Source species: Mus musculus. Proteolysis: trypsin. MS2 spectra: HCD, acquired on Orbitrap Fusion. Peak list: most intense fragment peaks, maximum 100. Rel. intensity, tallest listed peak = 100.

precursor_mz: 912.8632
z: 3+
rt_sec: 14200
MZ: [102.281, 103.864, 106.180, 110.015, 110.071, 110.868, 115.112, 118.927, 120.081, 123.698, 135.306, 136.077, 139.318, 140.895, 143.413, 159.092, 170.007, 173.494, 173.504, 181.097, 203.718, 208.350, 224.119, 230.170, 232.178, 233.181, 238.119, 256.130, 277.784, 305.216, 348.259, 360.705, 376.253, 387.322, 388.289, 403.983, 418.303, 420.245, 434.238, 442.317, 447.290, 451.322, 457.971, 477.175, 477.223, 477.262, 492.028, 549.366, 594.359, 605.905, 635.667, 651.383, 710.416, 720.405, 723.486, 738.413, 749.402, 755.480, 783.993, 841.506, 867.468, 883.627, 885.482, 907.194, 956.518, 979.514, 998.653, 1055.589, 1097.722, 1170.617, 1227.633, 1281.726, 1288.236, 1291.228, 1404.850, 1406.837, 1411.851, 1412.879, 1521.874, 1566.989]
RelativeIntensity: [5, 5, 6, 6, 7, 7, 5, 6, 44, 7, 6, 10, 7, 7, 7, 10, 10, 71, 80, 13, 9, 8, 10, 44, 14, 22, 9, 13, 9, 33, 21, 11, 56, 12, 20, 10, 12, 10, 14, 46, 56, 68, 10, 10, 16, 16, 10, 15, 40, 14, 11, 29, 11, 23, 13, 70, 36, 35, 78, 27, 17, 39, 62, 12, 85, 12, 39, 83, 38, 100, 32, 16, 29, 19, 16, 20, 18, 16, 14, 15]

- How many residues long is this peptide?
  A total of 18 residues.

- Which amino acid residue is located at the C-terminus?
  Lysine (K).

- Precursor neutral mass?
  It is 2735.568 Da, since (m/z − 1.00728) × 3 gives that value.

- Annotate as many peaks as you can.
  y1 at 451.322, y2 at 883.627, y2++ at 442.317, y3 at 998.653, y4 at 1097.722, y4++ at 549.366, y5++ at 605.905, y8++ at 755.480, y9 at 1566.989, y9++ at 783.993, y10++ at 841.506, b1 at 376.253, b2 at 447.290, b3 at 594.359, b4 at 651.383, b5 at 738.413, b6 at 885.482, b7 at 956.518, b8 at 1055.589, b9 at 1170.617, b10 at 1227.633, b5-H2O at 720.405, b6-H2O at 867.468, a1 at 348.259, a5 at 710.416, prec-NH3+++ at 907.194, int GPT-H2O at 238.119, int GPT at 256.130, F immonium at 120.081, intact tag at 305.216

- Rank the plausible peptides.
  {"[+304.2071]-AAFGSFAVN[+0.9840]GPTTLVDK[+304.2071]K[+304.2071]": "99%"}

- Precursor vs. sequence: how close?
  With a calculated m/z of 912.8633, the error comes to -0.1 ppm.

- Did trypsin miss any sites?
  Yes, 1: after K17.

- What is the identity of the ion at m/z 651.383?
  m/z 651.383 = b4; the first 4 residues (AAFG), charge 1+.

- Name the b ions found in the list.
  b1, b2, b3, b4, b5, b6, b7, b8, b9 and b10.